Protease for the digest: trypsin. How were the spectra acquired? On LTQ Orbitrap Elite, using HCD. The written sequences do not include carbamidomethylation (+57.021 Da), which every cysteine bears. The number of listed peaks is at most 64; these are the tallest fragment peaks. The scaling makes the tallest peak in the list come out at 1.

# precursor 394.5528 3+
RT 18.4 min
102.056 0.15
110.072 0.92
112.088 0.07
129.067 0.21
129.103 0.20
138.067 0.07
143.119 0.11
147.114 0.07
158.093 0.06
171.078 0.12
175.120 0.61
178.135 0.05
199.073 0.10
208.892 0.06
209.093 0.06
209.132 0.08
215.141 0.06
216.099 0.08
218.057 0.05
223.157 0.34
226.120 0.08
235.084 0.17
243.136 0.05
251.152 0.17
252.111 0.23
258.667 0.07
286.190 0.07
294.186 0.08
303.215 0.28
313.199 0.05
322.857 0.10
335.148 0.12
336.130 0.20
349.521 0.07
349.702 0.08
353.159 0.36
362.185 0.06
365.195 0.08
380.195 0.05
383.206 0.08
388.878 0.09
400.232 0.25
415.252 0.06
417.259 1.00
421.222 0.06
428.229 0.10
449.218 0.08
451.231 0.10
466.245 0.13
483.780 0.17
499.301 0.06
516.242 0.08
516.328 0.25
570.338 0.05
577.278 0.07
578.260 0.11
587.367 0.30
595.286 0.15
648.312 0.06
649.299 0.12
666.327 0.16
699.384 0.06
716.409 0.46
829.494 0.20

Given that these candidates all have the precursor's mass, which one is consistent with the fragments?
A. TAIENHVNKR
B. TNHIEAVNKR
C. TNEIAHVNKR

B
Compare the matched b and y ions: 8 for A, 17 for B and 10 for C.

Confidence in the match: confident, 99%
Ion assignments:
y1	175.120
y2	303.215
y3	417.259
y3^2+	209.132
y4	516.328
y4^2+	258.667
y5	587.367
y5^2+	294.186
y6	716.409
y7	829.494
y7^2+	415.252
y8^2+	483.780
y8^3+	322.857
b2	216.099
b3	353.159
b4	466.245
b5	595.286
b6	666.327
y1-NH3	158.093
y2-NH3	286.190
y3-NH3	400.232
y4-NH3	499.301
y5-NH3	570.338
y6-NH3	699.384
y6-H2O^2+	349.702
b2-NH3	199.073
b3-H2O	335.148
b3-NH3	336.130
b4-NH3	449.218
b5-H2O	577.278
b5-NH3	578.260
b6-H2O	648.312
b6-NH3	649.299
precursor-NH3^3+	388.878
int(IE-CO)	215.141
int(HI-CO)	223.157
int(IE)	243.136
int(HI)	251.152
int(NH)	252.111
int(HIE-H2O)	362.185
int(NHI)	365.195
int(HIE)	380.195
int(HIEA)	451.231
imm E	102.056
imm H	110.072
imm R-NH3	112.088